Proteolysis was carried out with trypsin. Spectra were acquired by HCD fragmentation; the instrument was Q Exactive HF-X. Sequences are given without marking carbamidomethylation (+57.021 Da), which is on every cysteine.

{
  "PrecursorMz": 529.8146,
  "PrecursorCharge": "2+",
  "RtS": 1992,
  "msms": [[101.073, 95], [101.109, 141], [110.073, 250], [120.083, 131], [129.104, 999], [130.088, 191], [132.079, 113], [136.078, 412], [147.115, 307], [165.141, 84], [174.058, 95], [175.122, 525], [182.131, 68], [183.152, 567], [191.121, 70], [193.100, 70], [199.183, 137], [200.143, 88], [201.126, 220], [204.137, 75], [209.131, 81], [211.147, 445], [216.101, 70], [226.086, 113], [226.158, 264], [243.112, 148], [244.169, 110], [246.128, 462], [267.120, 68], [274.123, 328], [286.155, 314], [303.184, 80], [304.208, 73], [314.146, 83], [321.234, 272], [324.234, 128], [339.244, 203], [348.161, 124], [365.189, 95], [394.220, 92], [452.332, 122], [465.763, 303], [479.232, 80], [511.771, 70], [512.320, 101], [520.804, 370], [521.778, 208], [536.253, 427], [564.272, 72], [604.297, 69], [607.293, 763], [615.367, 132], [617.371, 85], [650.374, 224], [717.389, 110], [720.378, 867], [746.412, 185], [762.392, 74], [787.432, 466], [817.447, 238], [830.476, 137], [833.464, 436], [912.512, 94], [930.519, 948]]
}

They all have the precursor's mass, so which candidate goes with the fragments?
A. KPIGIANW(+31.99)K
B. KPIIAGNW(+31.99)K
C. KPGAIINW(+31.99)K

B, that is, KPIIAGNW(+31.99)K.

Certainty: 90%
Ions assigned:
| m/z | ion |
|---|---|
| 147.115 | y1 |
| 365.189 | y2 |
| 479.232 | y3 |
| 536.253 | y4 |
| 607.293 | y5 |
| 720.378 | y6 |
| 833.464 | y7 |
| 930.519 | y8 |
| 465.763 | y8^2 |
| 226.158 | b2 |
| 339.244 | b3 |
| 452.332 | b4 |
| 912.512 | b8 |
| 129.104 | y1-H2O |
| 130.088 | y1-NH3 |
| 348.161 | y2-NH3 |
| 209.131 | b2-NH3 |
| 321.234 | b3-H2O |
| 101.109 | a1 |
| 520.804 | p-H2O^2 |
| 183.152 | int(PI-CO) |
| 211.147 | int(PI) |
| 243.112 | int(AGN) |
| 324.234 | int(PII) |